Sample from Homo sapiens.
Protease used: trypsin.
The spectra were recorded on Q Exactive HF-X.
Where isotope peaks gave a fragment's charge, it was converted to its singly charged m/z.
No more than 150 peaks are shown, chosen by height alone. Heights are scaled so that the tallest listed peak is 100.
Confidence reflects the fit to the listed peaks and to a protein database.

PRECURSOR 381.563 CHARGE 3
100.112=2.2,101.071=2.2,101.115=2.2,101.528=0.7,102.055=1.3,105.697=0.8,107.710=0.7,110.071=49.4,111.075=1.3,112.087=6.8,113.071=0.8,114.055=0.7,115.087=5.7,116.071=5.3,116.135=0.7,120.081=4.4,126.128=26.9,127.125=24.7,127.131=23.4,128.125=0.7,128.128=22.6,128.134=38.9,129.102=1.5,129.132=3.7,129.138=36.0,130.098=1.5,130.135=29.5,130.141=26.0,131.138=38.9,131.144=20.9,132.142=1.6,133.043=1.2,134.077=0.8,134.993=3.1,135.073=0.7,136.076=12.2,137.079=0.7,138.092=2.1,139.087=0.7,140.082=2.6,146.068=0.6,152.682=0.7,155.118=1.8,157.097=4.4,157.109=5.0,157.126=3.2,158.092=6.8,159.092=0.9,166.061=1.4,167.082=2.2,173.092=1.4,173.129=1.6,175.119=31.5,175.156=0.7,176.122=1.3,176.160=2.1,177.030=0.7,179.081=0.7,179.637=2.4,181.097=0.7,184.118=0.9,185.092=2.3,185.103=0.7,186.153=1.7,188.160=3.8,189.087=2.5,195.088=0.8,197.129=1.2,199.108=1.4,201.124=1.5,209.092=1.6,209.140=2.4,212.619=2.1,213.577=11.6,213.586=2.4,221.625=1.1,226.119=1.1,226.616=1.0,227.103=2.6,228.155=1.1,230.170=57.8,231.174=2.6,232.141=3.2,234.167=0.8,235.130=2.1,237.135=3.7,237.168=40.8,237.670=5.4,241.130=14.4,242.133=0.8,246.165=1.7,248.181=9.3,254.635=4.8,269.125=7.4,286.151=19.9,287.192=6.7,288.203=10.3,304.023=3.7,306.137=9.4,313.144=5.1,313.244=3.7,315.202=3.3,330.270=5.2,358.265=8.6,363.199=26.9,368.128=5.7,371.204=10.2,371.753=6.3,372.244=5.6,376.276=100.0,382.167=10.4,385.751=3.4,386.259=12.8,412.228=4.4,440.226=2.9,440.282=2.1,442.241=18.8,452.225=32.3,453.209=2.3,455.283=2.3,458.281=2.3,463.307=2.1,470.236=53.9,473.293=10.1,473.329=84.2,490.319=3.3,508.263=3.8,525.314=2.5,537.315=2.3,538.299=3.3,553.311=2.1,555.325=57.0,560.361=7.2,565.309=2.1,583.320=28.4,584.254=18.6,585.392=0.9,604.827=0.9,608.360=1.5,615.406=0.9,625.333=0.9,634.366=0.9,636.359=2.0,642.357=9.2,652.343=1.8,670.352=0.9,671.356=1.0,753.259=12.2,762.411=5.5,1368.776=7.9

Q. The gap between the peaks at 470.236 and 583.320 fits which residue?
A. Here the gap is 113.084, a match for leucine or isoleucine (L/I) with its residue mass of 113.084.

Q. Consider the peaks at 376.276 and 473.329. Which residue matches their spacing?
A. Taking the difference yields 97.053, in agreement with proline (P), residue mass 97.053.

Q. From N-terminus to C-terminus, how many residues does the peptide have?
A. 8 residues long.

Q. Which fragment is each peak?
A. 102.055 -> imm(E), 112.087 -> imm(R-NH3), 126.128 -> reporter ion, 127.125 -> reporter ion, 127.131 -> reporter ion, 128.125 -> reporter ion, 128.128 -> reporter ion, 128.134 -> reporter ion, 129.132 -> reporter ion, 129.138 -> reporter ion, 130.135 -> reporter ion, 130.141 -> reporter ion, 131.138 -> reporter ion, 131.144 -> reporter ion, 132.142 -> reporter ion iso1, 226.616 -> b4-H2O++, 230.170 -> whole tag, 231.174 -> whole tag iso1, 237.168 -> y2++, 237.670 -> y2++ iso1, 269.125 -> b2-NH3+, 286.151 -> b2+, 358.265 -> y1-H2O+, 376.276 -> y1+, 442.241 -> a4+, 452.225 -> b4-H2O+, 453.209 -> b4-NH3+, 470.236 -> b4+, 473.329 -> y2+, 555.325 -> a5+, 560.361 -> y3+, 565.309 -> b5-H2O+, 583.320 -> b5+, 642.357 -> a6+, 652.343 -> b6-H2O+, 670.352 -> b6+

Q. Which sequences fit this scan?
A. REPSLSPK[+229.1629] (0.99)

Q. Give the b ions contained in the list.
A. b2, b4, b5 and b6.

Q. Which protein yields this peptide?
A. Complement decay-accelerating factor (CD55, P08174), residues 135 to 142.

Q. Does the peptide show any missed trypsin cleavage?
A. The enzyme failed to cut after R1, giving a count of 1.